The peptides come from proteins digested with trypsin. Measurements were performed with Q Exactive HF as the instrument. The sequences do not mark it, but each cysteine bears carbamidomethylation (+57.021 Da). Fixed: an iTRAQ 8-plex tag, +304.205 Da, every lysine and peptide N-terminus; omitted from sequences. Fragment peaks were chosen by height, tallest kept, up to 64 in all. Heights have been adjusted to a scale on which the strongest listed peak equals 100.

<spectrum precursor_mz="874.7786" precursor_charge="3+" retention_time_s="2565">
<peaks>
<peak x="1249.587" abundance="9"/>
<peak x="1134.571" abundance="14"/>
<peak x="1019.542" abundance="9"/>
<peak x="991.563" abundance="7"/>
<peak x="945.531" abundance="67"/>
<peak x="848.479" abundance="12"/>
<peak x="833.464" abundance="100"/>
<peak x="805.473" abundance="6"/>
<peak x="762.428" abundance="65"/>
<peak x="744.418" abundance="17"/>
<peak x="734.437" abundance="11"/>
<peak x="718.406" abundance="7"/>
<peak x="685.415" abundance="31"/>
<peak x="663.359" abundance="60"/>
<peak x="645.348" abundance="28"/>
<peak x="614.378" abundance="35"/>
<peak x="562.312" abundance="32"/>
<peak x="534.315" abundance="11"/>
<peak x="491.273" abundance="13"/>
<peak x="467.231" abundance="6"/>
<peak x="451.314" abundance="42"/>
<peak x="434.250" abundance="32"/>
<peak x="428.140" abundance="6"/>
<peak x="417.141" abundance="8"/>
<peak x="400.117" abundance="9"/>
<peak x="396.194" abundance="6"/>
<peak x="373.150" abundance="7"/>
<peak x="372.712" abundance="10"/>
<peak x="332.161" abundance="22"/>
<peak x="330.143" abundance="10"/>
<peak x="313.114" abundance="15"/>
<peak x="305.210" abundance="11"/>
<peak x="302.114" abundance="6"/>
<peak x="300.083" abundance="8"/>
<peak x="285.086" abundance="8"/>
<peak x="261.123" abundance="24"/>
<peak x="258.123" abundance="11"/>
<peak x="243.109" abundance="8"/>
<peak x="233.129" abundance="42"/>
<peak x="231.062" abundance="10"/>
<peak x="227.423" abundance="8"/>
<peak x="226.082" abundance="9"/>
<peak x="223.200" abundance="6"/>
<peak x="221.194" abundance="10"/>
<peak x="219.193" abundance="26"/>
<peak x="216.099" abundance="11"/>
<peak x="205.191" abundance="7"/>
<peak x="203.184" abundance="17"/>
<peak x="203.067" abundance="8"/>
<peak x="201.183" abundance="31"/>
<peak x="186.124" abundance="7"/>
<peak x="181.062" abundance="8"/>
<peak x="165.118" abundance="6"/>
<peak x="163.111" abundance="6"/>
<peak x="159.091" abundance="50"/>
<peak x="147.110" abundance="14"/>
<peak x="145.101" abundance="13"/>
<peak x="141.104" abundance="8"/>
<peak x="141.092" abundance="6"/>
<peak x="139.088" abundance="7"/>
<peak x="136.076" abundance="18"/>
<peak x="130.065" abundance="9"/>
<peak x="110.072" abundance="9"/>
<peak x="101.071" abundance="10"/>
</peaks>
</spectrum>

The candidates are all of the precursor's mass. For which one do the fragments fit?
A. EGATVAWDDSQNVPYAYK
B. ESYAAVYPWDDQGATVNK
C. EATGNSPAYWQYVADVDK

A, which is EGATVAWDDSQNVPYAYK. Matches (b and y ions) = 14 for A, 2 for B and 3 for C.

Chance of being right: 0.99
Fragment annotation: 101.071 -> Q immonium, 136.076 -> Y immonium, 159.091 -> W immonium, 203.067 -> int. DS, 216.099 -> int. SQ, 231.062 -> int. DD, 233.129 -> int. PY-CO, 243.109 -> int. QN, 258.123 -> int. AW, 261.123 -> int. PY, 302.114 -> int. WD, 305.210 -> whole tag, 332.161 -> int. PYA, 373.150 -> int. AWD, 417.141 -> int. WDD, 434.250 -> b1, 451.314 -> y1, 491.273 -> b2, 534.315 -> a3, 562.312 -> b3, 614.378 -> y2, 645.348 -> b4-H2O, 663.359 -> b4, 685.415 -> y3, 734.437 -> a5, 744.418 -> b5-H2O, 762.428 -> b5, 805.473 -> a6, 833.464 -> b6, 848.479 -> y4, 945.531 -> y5, 1019.542 -> b7, 1134.571 -> b8, 1249.587 -> b9